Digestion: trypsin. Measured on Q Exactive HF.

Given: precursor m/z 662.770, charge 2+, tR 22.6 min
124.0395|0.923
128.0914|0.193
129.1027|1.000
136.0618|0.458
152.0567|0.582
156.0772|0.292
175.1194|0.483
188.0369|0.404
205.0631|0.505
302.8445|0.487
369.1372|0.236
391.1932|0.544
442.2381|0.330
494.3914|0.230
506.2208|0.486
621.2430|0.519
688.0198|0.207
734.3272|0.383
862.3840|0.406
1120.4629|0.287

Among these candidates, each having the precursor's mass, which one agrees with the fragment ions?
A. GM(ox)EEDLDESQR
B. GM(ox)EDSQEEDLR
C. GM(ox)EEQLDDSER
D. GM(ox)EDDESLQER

C.

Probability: 99%
Peak identities: y1 175.1194, b2 205.0631, y3 391.1932, y4 506.2208, y5 621.2430, y6 734.3272, y7 862.3840, y9 1120.4629